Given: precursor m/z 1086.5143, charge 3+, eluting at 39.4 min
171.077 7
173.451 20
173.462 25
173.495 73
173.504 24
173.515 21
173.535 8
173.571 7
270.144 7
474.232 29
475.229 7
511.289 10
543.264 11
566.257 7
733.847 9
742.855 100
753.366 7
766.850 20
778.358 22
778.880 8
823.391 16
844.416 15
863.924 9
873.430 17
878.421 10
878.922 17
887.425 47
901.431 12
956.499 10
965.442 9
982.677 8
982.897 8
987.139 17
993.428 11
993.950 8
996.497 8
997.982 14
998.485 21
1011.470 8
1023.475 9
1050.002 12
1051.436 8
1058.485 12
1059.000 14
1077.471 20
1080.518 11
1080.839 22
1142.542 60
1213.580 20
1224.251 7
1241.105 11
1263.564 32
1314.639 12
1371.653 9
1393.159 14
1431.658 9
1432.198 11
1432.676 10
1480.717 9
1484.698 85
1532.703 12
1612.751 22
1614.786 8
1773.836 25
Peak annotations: 474.232 y4; 844.416 y8; 901.431 y9 +G; 543.264 y11++ +PS; 1142.542 y12 +G; 1213.580 y13 +A; 1314.639 y14 +T; 1371.653 y15 +G; 1484.698 y16 +P[Oxidation]; 742.855 y16++; 778.358 y17++ +A; 1612.751 y18 +G; 997.982 y22++; 1431.658 y31++; 566.257 b7; 1263.564 b14; 1532.703 b17 +P[Oxidation]GV; 766.850 b17++; 823.391 b18++ +L; 1773.836 b20 +GA; 887.425 b20++; 1058.485 b24++; 733.847 y16-H2O++; 878.421 b20-H2O++; 878.922 b20-NH3++; 1050.002 b24-NH3++; 1080.518 precursor-H2O+++; 1080.839 precursor-NH3+++; 171.077 P[Oxidation]G internal; 270.144 P[Oxidation]GV internal; 511.289 P[Oxidation]GVLGA internal; 998.485 y22++ isotope
Candidate sequences:
1. GPSGPP[Oxidation]GPDGNKGEP[Oxidation]GVLGAP[Oxidation]GTAGPSGP[Oxidation]SGLP[Oxidation]GER (prob. 30%)
2. GP[Oxidation]SGPPGPDGNKGEP[Oxidation]GVLGAP[Oxidation]GTAGPSGP[Oxidation]SGLP[Oxidation]GER (prob. 5%)
3. other (prob. 65%)
Precursor neutral mass: 3256.521 Da

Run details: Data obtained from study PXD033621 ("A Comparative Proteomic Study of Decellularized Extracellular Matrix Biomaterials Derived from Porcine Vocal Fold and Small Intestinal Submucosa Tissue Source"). Source species: Sus scrofa. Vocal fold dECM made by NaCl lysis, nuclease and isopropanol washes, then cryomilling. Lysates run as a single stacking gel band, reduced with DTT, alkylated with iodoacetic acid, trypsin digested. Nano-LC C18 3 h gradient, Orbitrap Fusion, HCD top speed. Experimental condition: material: small intestinal submucosa; treatment: decellularized (commercial). Protease: trypsin. Instrument | Orbitrap Fusion.